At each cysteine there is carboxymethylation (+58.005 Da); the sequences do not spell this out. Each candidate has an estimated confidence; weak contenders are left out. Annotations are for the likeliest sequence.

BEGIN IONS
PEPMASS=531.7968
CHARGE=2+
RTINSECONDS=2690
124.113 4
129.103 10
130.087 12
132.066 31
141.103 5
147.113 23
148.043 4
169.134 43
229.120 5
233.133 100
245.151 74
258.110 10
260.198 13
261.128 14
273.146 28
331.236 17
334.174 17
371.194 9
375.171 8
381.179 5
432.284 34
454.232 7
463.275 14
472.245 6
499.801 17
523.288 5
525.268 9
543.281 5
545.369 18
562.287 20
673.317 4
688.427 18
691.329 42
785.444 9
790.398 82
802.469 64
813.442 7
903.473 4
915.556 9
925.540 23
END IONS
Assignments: 147.113 y1; 260.198 y2; 331.236 y3; 432.284 y4; 545.369 y5; 688.427 y6; 802.469 y7; 915.556 y8; 261.128 b2; 375.171 b3; 129.103 y1-H2O; 130.087 y1-NH3; 785.444 y7-NH3; 454.232 b4-CH4SO; 233.133 a2; 499.801 prec-CH4SO(2+); 523.288 prec-NH3(2+); 258.110 int. NE[+14.0157]; 371.194 int. INE[+14.0157]; 472.245 int. NE[+14.0157]LT
Putative peptide: M[+15.9949]INE[+14.0157]LTALK - probable, 90%
PTMs: oxidation on M1 and methylation on E4 | Precursor error: -0.0 ppm | Bonds covered: 8 of 8 | From protein: Paramyosin (MEDL_24660, A0A8S3RM96) | Position in protein: 448-456 | Organism: Mytilus edulis | Order taken from the database: none

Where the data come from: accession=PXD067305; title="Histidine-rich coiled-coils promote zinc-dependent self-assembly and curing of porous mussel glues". The sample analysed here came from Mytilus edulis. Protein cleavage by trypsin. MS/MS acquired on Orbitrap Fusion.